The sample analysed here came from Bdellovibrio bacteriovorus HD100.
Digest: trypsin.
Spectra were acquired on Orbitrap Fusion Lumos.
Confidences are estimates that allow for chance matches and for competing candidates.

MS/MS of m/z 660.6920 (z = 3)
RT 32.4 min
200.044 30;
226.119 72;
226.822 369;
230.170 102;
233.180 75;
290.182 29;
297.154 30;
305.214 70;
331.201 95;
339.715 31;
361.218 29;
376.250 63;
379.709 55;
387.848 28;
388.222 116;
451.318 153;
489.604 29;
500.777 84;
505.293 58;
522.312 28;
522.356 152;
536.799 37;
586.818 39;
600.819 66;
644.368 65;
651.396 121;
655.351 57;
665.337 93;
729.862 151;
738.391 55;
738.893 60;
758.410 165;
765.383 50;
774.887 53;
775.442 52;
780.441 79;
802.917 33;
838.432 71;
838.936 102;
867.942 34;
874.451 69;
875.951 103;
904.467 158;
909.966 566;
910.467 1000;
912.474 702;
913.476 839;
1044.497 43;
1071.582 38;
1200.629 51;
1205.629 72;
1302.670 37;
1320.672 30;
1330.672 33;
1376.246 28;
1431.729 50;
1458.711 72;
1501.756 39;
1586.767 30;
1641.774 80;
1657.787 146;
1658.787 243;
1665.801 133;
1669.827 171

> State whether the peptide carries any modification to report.
Yes. Mods: a TMTpro tag on the N-terminus and a TMTpro tag on K12.

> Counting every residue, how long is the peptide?
The peptide is 12 residues long.

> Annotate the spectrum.
mz,ion
451.32,y1 +K(tmtpro)
522.36,y2 +A
651.40,y3 +E
780.44,y4 +E
1205.63,y8
738.39,y10 2+ +RN
802.92,y11 2+ +E
376.25,b1 +(tmtpro)-A
505.29,b2 +E
331.20,b3 2+ +R
775.44,b4 +N
388.22,b4 2+
500.78,b6 2+ +PQ
1071.58,b7 +A
1200.63,b8 +E
600.82,b8 2+
665.34,b9 2+ +E
1458.71,b10 +E
729.86,b10 2+
765.38,b11 2+ +A
644.37,b3-NH3
758.41,b4-NH3
379.71,b4-NH3 2+
297.15,internal PQA
305.21,tag ion
738.89,y10 2+ 13C

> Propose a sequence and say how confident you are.
(tmtpro)-AERNPQAEEEAK(tmtpro) [99%]

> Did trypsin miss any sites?
No cut occurred after R3, so the count is 1.

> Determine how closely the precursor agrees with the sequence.
The m/z should be 660.6929 in theory, so the error is -1.4 ppm.